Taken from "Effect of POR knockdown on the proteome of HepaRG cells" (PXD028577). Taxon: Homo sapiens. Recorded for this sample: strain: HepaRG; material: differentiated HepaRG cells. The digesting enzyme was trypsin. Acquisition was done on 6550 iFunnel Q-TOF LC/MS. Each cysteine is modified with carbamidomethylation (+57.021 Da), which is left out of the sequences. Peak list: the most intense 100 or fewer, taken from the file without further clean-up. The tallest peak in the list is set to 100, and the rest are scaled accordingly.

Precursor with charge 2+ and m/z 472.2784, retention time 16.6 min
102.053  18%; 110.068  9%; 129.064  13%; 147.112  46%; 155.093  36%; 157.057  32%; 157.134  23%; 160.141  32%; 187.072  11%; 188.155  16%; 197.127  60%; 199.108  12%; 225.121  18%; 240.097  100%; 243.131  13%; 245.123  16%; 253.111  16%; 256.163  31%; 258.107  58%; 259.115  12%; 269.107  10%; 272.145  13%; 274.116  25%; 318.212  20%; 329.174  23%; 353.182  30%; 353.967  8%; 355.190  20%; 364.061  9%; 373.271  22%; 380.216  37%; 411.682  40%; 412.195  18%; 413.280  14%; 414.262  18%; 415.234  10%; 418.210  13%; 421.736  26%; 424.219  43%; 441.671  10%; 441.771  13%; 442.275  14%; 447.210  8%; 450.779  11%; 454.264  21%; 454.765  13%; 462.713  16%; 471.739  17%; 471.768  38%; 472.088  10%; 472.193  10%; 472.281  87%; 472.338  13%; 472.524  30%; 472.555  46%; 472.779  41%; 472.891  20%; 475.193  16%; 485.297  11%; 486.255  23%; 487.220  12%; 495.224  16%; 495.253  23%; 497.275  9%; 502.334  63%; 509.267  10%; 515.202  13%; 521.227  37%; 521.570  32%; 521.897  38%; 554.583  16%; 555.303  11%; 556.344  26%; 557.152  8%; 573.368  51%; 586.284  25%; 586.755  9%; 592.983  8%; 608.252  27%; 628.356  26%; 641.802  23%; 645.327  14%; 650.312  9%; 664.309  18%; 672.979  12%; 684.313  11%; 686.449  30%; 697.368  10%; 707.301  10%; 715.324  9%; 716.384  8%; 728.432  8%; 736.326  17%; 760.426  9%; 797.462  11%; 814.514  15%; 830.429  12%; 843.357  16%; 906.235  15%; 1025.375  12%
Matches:
  EQLAALK(carb)K (probable, 85%)
  EQLAALKK(carb) (outside chance, 5%)
PTMs: carbamylation on K7; Molecular formula: C41H74N12O13; Theoretical neutral mass: 942.5498 Da; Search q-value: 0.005; From protein: ATPase inhibitor, mitochondrial (ATP5IF1, Q9UII2); Neutral mass: 942.542 Da; Order not fixed by the main ion series: A5-L6
Explained peaks (top candidate): 240.097: b2-H2O+ | 472.281: parent++ | 502.334: y4+ | 258.107: b2+ | 573.368: y5+ | 147.112: y1+ | 424.219: b4-H2O+ | 256.163: internal-LAA | 686.449: y6+ | 353.182: b3-H2O+ | 556.344: y5-NH3+ | 495.253: b5-H2O+ | 318.212: y2+ | 102.053: a1+ | 814.514: y7+